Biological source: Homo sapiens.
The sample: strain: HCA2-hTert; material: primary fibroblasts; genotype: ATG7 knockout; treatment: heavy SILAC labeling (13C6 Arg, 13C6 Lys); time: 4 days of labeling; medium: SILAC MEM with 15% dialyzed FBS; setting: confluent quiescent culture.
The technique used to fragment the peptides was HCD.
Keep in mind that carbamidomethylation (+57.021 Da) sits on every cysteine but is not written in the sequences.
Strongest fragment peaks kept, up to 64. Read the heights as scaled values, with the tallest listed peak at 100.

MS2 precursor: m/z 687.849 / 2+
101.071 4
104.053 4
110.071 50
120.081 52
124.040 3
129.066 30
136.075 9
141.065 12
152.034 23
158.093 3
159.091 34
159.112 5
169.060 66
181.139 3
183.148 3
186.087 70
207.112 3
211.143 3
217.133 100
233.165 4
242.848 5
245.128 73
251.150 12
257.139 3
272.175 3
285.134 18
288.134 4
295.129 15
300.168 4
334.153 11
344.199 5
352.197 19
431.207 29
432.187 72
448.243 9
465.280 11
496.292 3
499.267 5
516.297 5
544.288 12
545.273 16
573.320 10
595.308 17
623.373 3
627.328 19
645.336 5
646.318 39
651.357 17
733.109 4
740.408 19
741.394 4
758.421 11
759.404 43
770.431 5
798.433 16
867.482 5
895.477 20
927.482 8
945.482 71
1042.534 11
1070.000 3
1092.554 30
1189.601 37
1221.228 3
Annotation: 295.129 (y2 +FE) | 432.187 (y3 +H) | 545.273 (y4 +L) | 646.318 (y5 +T) | 759.404 (y6 +L) | 945.482 (y7 +W) | 1092.554 (y8 +F) | 1189.601 (y9 +P) | 595.308 (y9(2+)) | 186.087 (b2 +GQ) | 741.394 (y6-H2O) | 169.060 (b2-NH3) | 158.093 (a2) | 217.133 (internal PF-CO) | 245.128 (internal PF) | 251.150 (internal LH) | 257.139 (internal HF-CO) | 272.175 (internal WL-CO) | 285.134 (internal HF) | 300.168 (internal WL) | 334.153 (internal FW) | 352.197 (internal TLH) | 431.207 (internal PFW) | 465.280 (internal LTLH) | 499.267 (internal TLHF) | 544.288 (internal PFWL) | 645.336 (internal PFWLT) | 758.421 (internal PFWLTL) | 101.071 (immonium Q) | 110.071 (immonium H) | 120.081 (immonium F) | 159.091 (immonium W)
Proposed sequence: GQPFWLTLHFE
Confidence: near certain
Elemental formula: C68H91N15O16; Monoisotopic mass: 1373.6768 Da; Explained intensity: 77%; Bonds covered: 8 of 10; From protein: Protein-glutamine gamma-glutamyltransferase 2 (TGM2, P21980); Residues: 36-46; Observed mass: 1373.683 Da; Residues the ladder does not order: G1-Q2, F10-E11